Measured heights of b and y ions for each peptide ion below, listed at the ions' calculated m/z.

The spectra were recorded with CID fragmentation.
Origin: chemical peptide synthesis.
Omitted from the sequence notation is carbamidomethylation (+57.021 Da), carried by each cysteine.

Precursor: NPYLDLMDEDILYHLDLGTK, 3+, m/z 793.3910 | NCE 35
(946.499,100) y(8); (1002.503,72) y(17)²⁺; (831.906,39) y(14)²⁺; (1084.035,34) y(18)²⁺; (766.386,28) y(13)²⁺;
(888.448,24) y(15)²⁺; (708.872,15) y(12)²⁺; (783.436,11) y(7); (980.953,10) b(16)²⁺; (418.266,9) y(4);
(586.837,9) y(10)²⁺; (375.166,8) b(3); (646.377,8) y(6); (716.361,8) b(6); (1059.583,7) y(9);
(603.277,6) b(5); (530.295,5) y(9)²⁺; (533.293,5) y(5); (644.351,5) y(11)²⁺; (1132.561,5) y(19)²⁺;
(392.222,4) y(7)²⁺; (488.250,4) b(4); (923.440,4) b(15)²⁺; (1116.530,4) b(19)²⁺; (1206.498,4) b(10);
(473.753,3) y(8)²⁺; (847.402,3) b(7); (866.898,3) b(14)²⁺; (962.429,3) b(8); (1172.667,3) y(10);
(1066.006,2) b(18)²⁺; (1091.471,2) b(9); (1319.582,2) b(11); (305.182,1) y(3); (1287.694,1) y(11)

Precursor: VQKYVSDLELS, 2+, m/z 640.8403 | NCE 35
(588.319,100) b(10)²⁺; (618.361,66) b(5); (1062.547,52) b(9); (531.777,41) b(9)²⁺; (1053.546,20) y(9);
(663.320,17) y(6); (933.504,17) b(8); (820.420,16) b(7); (925.451,11) y(8); (527.277,10) y(9)²⁺;
(705.393,10) b(6); (228.134,9) b(2); (356.229,9) b(3); (591.306,9) y(10)²⁺; (219.134,8) y(2);
(519.293,8) b(4); (467.256,6) b(8)²⁺; (353.200,5) b(6)²⁺; (576.288,5) y(5); (762.388,5) y(7);
(348.177,3) y(3); (410.714,3) b(7)²⁺; (461.261,3) y(4)

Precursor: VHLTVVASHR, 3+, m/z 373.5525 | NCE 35
(441.761,100) y(8)²⁺; (470.247,79) y(4); (550.335,50) b(5); (399.210,47) y(3); (237.135,29) b(2);
(285.161,23) y(5)²⁺; (510.291,23) y(9)²⁺; (235.627,22) y(4)²⁺; (649.403,16) b(6); (312.178,12) y(2);
(569.315,12) y(5); (334.696,10) y(6)²⁺; (350.219,10) b(3); (200.109,7) y(3)²⁺; (451.266,7) b(4);
(385.219,6) y(7)²⁺; (175.119,5) y(1); (325.205,5) b(6)²⁺; (360.724,4) b(7)²⁺; (156.593,3) y(2)²⁺;
(472.769,3) b(9)²⁺; (668.384,3) y(6); (720.440,3) b(7); (275.671,1) b(5)²⁺; (404.240,1) b(8)²⁺

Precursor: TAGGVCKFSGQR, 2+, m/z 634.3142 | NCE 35
(548.272,100) y(10)²⁺; (882.425,63) y(7); (594.299,50) y(5); (583.790,25) y(11)²⁺; (447.231,24) y(4);
(519.761,21) y(9)²⁺; (722.394,18) y(6); (441.716,12) y(7)²⁺; (1095.536,12) y(10); (360.199,9) y(3);
(821.397,9) b(8); (386.203,6) b(5); (674.329,6) b(7); (908.429,6) b(9); (1093.510,6) b(11);
(491.250,5) y(8)²⁺; (981.493,5) y(8); (287.135,4) b(4); (547.258,4) b(11)²⁺; (1038.515,4) y(9);
(546.234,3) b(6); (230.114,2) b(3); (303.178,2) y(2); (483.229,2) b(10)²⁺; (965.451,2) b(10)

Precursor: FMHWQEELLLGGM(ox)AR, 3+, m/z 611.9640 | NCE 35
(664.329,100) b(10)²⁺; (507.234,79) y(5); (692.840,31) b(11)²⁺; (450.213,19) y(4); (620.318,15) y(6);
(551.245,8) b(8)²⁺; (1214.566,5) b(9); (310.663,4) y(6)²⁺; (794.868,4) b(13)²⁺; (1101.482,4) b(8);
(721.350,3) b(12)²⁺; (733.403,3) y(7); (830.387,3) b(14)²⁺; (367.205,2) y(7)²⁺; (602.254,2) b(4);
(730.313,2) b(5); (988.398,2) b(7); (246.156,1) y(2); (393.191,1) y(3)

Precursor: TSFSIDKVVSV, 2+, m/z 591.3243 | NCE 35
(977.530,100) b(9); (532.785,44) b(10)²⁺; (205.118,37) y(2); (878.462,25) b(8); (646.377,19) y(6);
(497.284,12) y(9)²⁺; (304.187,10) y(3); (489.269,9) b(9)²⁺; (846.493,9) y(8); (1064.562,8) b(10);
(531.350,6) y(5); (993.562,6) y(9); (759.461,5) y(7); (423.187,4) b(4); (651.298,4) b(6);
(439.735,3) b(8)²⁺; (536.271,3) b(5); (779.393,3) b(7); (189.087,2) b(2); (403.255,2) y(4);
(336.155,1) b(3); (540.800,1) y(10)²⁺

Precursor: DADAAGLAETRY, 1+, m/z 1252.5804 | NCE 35
(951.489,100) y(9); (1137.553,56) y(11); (1071.506,14) b(11); (439.230,7) y(3); (1066.516,5) y(10);
(809.415,2) y(7); (880.452,2) y(8); (752.394,1) y(6)

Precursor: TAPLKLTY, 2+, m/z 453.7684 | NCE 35
(367.726,100) y(6)²⁺; (734.445,28) y(6); (173.092,8) b(2); (725.456,2) b(7); (182.081,1) y(1)

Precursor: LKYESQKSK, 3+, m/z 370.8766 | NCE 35
(435.222,100) y(7)²⁺; (499.269,34) y(8)²⁺; (289.169,15) y(5)²⁺; (577.330,13) y(5); (362.240,12) y(3);
(242.186,10) b(2); (490.298,10) y(4); (482.759,6) b(8)²⁺; (353.690,4) y(6)²⁺; (234.145,3) y(2);
(534.292,3) b(4); (147.113,2) y(1); (311.166,2) b(5)²⁺; (405.250,2) b(3); (439.243,2) b(7)²⁺;
(706.373,2) y(6); (869.436,2) y(7)

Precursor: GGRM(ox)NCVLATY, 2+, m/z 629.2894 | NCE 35
(538.752,100) b(10)²⁺; (975.450,54) b(9); (904.413,45) b(8); (283.129,34) y(2); (791.329,22) b(7);
(488.229,13) b(9)²⁺; (354.166,11) y(3); (467.250,7) y(4); (452.710,4) b(8)²⁺; (182.081,3) y(1);
(566.318,3) y(5); (692.260,3) b(6); (532.230,2) b(5); (572.268,2) y(9)²⁺; (1076.498,2) b(10);
(418.187,1) b(4)

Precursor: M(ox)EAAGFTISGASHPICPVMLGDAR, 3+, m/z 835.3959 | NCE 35
(1043.514,100) y(20)²⁺; (1079.033,85) y(21)²⁺; (1114.551,57) y(22)²⁺; (941.469,43) y(18)²⁺; (823.869,32) b(16)²⁺;
(1015.003,26) y(19)²⁺; (890.945,20) y(17)²⁺; (1139.504,17) b(12); (762.377,12) y(14)²⁺; (1228.618,12) y(11);
(348.122,11) b(3); (683.342,11) y(12)²⁺; (1018.481,9) y(9); (743.853,8) b(15)²⁺; (790.887,8) y(15)²⁺;
(981.435,8) b(10); (987.450,8) b(19)²⁺; (1052.472,8) b(11); (1179.073,8) y(23)²⁺; (419.159,6) b(4);
(614.812,6) y(11)²⁺; (726.858,6) y(13)²⁺; (858.450,6) y(8); (1131.565,6) y(10); (277.085,5) b(2);
(623.249,5) b(6); (724.297,5) b(7); (761.397,5) y(7); (1130.016,5) b(22)²⁺; (246.156,3) y(2);
(429.729,3) y(8)²⁺; (924.413,3) b(9); (1072.502,3) b(21)²⁺; (1165.534,3) b(23)²⁺; (476.181,2) b(5);
(509.744,2) y(9)²⁺; (687.311,2) b(14)²⁺

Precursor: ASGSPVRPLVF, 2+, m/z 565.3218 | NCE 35
(482.782,100) b(10)²⁺; (827.514,43) y(7); (964.557,26) b(10); (655.352,21) b(7); (475.292,19) y(4);
(303.130,13) b(4); (414.261,10) y(7)²⁺; (865.489,8) b(9); (486.287,7) y(9)²⁺; (631.393,6) y(5);
(166.086,5) y(1); (265.155,5) y(2); (499.251,5) b(6); (529.803,5) y(10)²⁺; (400.183,4) b(5);
(433.248,3) b(9)²⁺; (457.777,2) y(8)²⁺; (730.461,2) y(6); (971.567,2) y(9); (914.546,1) y(8)

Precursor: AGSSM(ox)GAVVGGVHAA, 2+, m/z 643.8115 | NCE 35
(511.262,100) y(6); (610.331,83) y(7); (709.399,48) y(8); (837.458,45) y(10); (599.288,40) b(14)²⁺;
(776.361,38) b(9); (563.769,25) b(13)²⁺; (608.293,25) y(14)²⁺; (454.241,20) y(5); (677.292,19) b(8);
(298.151,17) y(3); (579.782,16) y(13)²⁺; (536.266,15) y(12)²⁺; (780.436,15) y(9); (984.493,14) y(11);
(578.224,12) b(7); (989.472,12) b(12); (833.382,10) b(10); (450.165,9) b(5); (397.219,8) y(4);
(492.750,5) y(11)²⁺; (507.187,3) b(6); (1071.525,3) y(12); (355.203,2) y(8)²⁺; (890.404,2) b(11);
(1126.531,2) b(13); (303.130,1) b(4)

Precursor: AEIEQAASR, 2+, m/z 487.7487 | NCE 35
(774.410,100) y(7); (661.326,86) y(6); (387.709,78) y(7)²⁺; (532.284,55) y(5); (201.087,47) b(2);
(404.225,39) y(4); (333.188,35) y(3); (262.151,34) y(2); (443.214,27) b(4); (713.346,23) b(7);
(314.171,22) b(3); (642.309,21) b(6); (571.272,16) b(5); (800.378,6) b(8); (175.119,5) y(1);
(452.230,4) y(8)²⁺; (202.616,3) y(4)²⁺